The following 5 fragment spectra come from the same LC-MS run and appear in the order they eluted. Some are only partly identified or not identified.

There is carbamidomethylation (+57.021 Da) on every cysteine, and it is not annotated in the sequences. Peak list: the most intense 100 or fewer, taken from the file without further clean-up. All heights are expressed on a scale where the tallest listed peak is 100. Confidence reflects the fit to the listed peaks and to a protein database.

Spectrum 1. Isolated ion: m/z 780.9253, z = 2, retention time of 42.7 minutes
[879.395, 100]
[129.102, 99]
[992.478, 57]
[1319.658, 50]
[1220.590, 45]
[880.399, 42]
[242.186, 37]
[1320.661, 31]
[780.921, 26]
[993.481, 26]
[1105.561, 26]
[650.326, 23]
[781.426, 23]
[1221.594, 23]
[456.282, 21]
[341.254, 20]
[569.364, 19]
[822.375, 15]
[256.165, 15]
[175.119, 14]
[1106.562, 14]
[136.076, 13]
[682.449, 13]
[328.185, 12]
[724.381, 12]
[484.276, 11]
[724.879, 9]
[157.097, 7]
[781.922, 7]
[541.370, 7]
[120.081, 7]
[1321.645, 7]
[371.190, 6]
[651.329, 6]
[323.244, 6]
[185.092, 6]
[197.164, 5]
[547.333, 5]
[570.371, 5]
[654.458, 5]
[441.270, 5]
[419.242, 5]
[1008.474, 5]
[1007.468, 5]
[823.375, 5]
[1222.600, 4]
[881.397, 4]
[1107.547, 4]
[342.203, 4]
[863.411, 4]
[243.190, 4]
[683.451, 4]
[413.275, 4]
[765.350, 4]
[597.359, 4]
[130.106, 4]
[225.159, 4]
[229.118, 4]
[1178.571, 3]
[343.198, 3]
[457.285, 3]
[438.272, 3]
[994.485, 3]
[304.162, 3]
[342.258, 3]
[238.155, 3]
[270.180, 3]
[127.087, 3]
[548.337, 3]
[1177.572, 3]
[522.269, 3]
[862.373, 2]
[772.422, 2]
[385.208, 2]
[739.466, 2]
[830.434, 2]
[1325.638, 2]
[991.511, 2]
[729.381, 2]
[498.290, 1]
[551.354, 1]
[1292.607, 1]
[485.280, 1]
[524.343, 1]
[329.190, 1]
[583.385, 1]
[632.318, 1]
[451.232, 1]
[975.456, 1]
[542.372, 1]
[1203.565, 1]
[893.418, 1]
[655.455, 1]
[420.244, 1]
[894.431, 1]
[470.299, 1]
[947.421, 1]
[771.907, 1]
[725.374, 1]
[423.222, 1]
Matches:
- LKVDLIGGDQAFER (0.99)
Source protein: Small ribosomal subunit protein uS4 (rpsD, A0A9R0NRC1) | Position in protein: 15-28 | Taxon: Amycolatopsis mediterranei | Residues whose order the peaks leave open: none
Fragment ions: immonium F at 120.081, y1+ at 175.119, b2-NH3+ at 225.159, internal-DL at 229.118, b2+ at 242.186, b2+ isotope at 243.190, y2+ at 304.162, b3-H2O+ at 323.244, internal-VDL at 328.185, internal-VDL isotope at 329.190, b3+ at 341.254, internal-DLI at 342.203, b3+ isotope at 342.258, internal-KVD at 343.198, b4-H2O+ at 438.272, internal-VDLI at 441.270, y3+ at 451.232, b4+ at 456.282, b4+ isotope at 457.285, y4+ at 522.269, a5+ at 541.370, a5+ isotope at 542.372, b5-H2O+ at 551.354, b5+ at 569.364, b5+ isotope at 570.371, y5-H2O+ at 632.318, y5+ at 650.326, y5+ isotope at 651.329, a6+ at 654.458, b6+ at 682.449, b6+ isotope at 683.451, y13++ at 724.381, y13++ isotope at 724.879, b7+ at 739.466, y6+ at 765.350, precursor++ at 780.921, precursor++ isotope at 781.426, precursor++ 2nd isotope at 781.922, y7+ at 822.375, y7+ isotope at 823.375, y8-NH3+ at 862.373, y8+ at 879.395, y8+ isotope at 880.399, y8+ 2nd isotope at 881.397, y9-NH3+ at 975.456, y9+ at 992.478, y9+ isotope at 993.481, y9+ 2nd isotope at 994.485, y10+ at 1105.561, y10+ isotope at 1106.562, y11-NH3+ at 1203.565, y11+ at 1220.590, y11+ isotope at 1221.594, y11+ 2nd isotope at 1222.600, y12+ at 1319.658, y12+ isotope at 1320.661

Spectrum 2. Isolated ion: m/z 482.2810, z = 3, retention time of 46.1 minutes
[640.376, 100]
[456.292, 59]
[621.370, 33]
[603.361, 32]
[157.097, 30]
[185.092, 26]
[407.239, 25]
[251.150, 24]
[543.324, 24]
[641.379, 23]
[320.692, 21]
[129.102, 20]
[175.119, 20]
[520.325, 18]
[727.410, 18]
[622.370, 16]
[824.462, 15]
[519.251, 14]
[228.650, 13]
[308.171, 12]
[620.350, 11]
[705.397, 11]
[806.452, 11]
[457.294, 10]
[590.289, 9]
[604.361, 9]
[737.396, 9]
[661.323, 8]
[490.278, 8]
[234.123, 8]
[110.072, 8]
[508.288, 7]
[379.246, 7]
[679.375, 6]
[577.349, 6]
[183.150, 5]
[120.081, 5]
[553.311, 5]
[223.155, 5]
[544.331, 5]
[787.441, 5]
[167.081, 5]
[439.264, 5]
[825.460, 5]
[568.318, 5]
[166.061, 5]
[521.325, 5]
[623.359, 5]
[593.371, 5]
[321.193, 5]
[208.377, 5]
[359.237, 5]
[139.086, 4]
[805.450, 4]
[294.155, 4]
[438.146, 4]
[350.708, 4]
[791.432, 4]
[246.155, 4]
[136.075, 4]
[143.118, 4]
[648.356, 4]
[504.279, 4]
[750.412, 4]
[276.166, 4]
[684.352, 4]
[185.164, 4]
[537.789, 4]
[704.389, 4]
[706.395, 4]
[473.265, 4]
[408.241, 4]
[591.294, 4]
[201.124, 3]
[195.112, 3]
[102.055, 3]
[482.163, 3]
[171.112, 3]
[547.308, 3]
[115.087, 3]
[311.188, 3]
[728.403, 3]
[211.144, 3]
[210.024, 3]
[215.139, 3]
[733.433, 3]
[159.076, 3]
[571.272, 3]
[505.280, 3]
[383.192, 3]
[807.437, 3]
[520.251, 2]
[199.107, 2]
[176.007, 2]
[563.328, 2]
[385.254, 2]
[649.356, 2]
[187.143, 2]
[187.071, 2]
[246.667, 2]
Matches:
- LHGVITPSPSPLAR (0.99)
Source protein: Serine protease (RAM_00670, A0A9R0NQ85) | Position in protein: 17-30 | Taxon: Amycolatopsis mediterranei | Residues whose order the peaks leave open: L1-H2
Fragment ions: immonium H at 110.072, internal-GV-CO at 129.102, internal-GV at 157.097, internal-PS-H2O at 167.081, internal-TP-CO at 171.112, y1+ at 175.119, internal-PL-CO at 183.150, internal-PS at 185.092, internal-IT-CO at 187.143, internal-TP at 199.107, internal-PL at 211.144, internal-IT at 215.139, a2+ at 223.155, y4++ at 228.650, y2+ at 246.155, b2+ at 251.150, internal-HGV at 294.155, b3+ at 308.171, b6++ at 311.188, y6++ at 320.692, y6++ isotope at 321.193, b7-H2O++ at 350.708, y3+ at 359.237, a4+ at 379.246, internal-TPSP at 383.192, b4+ at 407.239, b4+ isotope at 408.241, y4-NH3+ at 439.264, y4+ at 456.292, y4+ isotope at 457.294, b5+ at 520.325, b5+ isotope at 521.325, y5+ at 543.324, y5+ isotope at 544.331, b6-H2O+ at 603.361, b6-H2O+ isotope at 604.361, b6+ at 621.370, b6+ isotope at 622.370, y6+ at 640.376, y6+ isotope at 641.379, y7+ at 727.410, b8-H2O+ at 787.441, b8+ at 805.450, y8-H2O+ at 806.452, y8-NH3+ at 807.437, y8+ at 824.462, y8+ isotope at 825.460

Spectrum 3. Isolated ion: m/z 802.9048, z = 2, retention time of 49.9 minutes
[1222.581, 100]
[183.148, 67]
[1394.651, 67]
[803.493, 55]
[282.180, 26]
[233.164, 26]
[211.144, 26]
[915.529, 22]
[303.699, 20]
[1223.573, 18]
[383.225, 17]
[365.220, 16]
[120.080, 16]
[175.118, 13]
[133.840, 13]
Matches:
- PIATPEVYAEMLDR (0.90)
Source protein: Fructose-bisphosphate aldolase (RAM_46720, A0A9R0P7S0) | Position in protein: 2-15 | Taxon: Amycolatopsis mediterranei | Residues whose order the peaks leave open: P1-I2, P5-D13
Fragment ions: y1+ at 175.118, a2+ at 183.148, b2+ at 211.144, b3+ at 282.180, b4-H2O+ at 365.220, b4+ at 383.225, y10+ at 1222.581, y12+ at 1394.651

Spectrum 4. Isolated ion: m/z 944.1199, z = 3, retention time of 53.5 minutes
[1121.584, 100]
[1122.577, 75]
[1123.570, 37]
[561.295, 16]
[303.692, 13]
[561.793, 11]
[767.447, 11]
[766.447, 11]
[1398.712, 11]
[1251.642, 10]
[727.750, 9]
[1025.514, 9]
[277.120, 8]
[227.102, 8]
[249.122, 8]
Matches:
- EFDGQKPPEELYFEPEEITTYLR (0.60)
- none of these (0.40)
Fragment ions: internal-PE at 227.102, a2+ at 249.122, b2+ at 277.120, y9++ at 561.295, y9++ isotope at 561.793, y6+ at 766.447, y9+ at 1121.584

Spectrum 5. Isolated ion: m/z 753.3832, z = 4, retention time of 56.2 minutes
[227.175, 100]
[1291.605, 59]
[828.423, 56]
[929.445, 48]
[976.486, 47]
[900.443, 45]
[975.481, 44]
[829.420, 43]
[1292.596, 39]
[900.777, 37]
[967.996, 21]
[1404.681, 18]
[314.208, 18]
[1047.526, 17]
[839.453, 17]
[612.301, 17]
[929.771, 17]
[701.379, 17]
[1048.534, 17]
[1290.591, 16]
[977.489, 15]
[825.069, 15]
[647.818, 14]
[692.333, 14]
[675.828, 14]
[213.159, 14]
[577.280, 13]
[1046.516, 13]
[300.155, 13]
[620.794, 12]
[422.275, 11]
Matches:
- ILSPEGGDKPTGELAAAIDEAFGSFDKFK (0.90)
Source protein: Superoxide dismutase (RAM_43515, A0A9R0P6M6) | Position in protein: 82-110 | Taxon: Amycolatopsis mediterranei | Residues whose order the peaks leave open: P4-I18, D19-E20, G23-D26, K27-K29
Fragment ions: b2+ at 227.175, internal-GEL at 300.155, b3+ at 314.208, y3+ at 422.275, y7+ at 828.423, y7+ isotope at 829.420, y8+ at 975.481, y8+ isotope at 976.486, y8+ 2nd isotope at 977.489, y9+ at 1046.516, y9+ isotope at 1047.526, y9+ 2nd isotope at 1048.534, y11+ at 1290.591, y25-H2O++ at 1291.605

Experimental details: The sample is from Amycolatopsis mediterranei S699. Cells lysed in SDS/DTT buffer with heat-freeze cycles and bead beating, acetone/TCA precipitation, trypsin digestion (in-solution or in-gel), nanoLC C18 reversed-phase with data-dependent MS/MS on an Orbitrap. The sample: material: cells. The sample was digested using trypsin. Mass spectrometer: Q Exactive.